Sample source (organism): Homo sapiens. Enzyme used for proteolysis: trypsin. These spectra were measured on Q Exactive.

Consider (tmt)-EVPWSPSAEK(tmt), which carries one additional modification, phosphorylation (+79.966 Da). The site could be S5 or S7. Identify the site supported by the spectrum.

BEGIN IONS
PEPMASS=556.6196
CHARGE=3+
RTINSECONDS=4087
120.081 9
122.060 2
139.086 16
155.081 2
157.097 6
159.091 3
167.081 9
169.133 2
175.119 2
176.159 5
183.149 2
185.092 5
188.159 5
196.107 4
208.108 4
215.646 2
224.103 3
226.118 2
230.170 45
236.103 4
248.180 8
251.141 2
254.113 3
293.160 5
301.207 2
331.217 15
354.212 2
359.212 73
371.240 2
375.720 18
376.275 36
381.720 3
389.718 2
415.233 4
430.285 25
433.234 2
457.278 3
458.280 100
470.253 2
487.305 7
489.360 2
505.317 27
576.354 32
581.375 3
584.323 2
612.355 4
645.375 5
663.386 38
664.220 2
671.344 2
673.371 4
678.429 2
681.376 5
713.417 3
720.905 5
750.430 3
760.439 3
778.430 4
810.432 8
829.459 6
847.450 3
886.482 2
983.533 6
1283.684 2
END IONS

Evidence: y4 at 663.386 and y5 at 760.439. Fits S5. Does not fit S7. S5 is the modified position, so the peptide reads (tmt)-EVPWS(ph)PSAEK(tmt).

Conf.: firm, 99%
Ions assigned:
157.097 internal-PS-28
159.091 imm. W
167.081 internal-PS-18
185.092 internal-PS
230.170 whole tag
331.217 a1
359.212 b1
376.275 y1
415.233 y6-98^2
430.285 a2
458.280 b2
487.305 y2-18
505.317 y2
576.354 y3
645.375 y4-18
663.386 y4
760.439 y5
810.432 b5-98
829.459 y6-98